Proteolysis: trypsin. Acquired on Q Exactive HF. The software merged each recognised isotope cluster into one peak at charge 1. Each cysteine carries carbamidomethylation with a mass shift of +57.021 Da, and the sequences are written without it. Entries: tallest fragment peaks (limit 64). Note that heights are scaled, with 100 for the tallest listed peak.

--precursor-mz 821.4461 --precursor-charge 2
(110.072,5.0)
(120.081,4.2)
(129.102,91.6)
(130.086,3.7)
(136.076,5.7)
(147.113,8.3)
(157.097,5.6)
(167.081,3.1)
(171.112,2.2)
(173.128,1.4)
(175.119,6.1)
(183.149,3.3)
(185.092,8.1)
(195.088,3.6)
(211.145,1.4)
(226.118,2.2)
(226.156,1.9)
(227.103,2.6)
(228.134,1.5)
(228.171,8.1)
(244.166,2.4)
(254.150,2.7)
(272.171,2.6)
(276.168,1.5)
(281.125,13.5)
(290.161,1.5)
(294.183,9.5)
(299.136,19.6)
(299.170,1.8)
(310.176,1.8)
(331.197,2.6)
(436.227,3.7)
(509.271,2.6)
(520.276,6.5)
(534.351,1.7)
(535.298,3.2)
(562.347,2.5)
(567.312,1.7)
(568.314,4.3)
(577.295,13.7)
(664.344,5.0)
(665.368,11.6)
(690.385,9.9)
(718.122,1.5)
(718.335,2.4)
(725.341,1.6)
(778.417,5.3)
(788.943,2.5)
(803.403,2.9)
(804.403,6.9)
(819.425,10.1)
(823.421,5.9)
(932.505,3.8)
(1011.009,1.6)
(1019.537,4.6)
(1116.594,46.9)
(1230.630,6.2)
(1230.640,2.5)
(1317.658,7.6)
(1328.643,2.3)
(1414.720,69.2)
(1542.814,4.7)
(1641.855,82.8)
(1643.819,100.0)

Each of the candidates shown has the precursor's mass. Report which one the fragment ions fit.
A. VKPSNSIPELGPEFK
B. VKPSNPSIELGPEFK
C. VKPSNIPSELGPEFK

Which one? B, VKPSNPSIELGPEFK. Matching the b and y ions to the spectrum gives 12 for A, 14 for B and 12 for C.

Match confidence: very strong
Interpreted peaks:
120.081	imm(F)
129.102	y1-H2O
130.086	y1-NH3
147.113	y1
211.145	b2-NH3
228.171	b2
276.168	y2-H2O
281.125	int(PSN-H2O)
294.183	y2
299.136	int(PSN)
509.271	b5-NH3
520.276	y4
577.295	y5
690.385	y6
819.425	y7
932.505	y8
1019.537	y9
1116.594	y10
1230.640	y11
1317.658	y12
1414.720	y13
1542.814	y14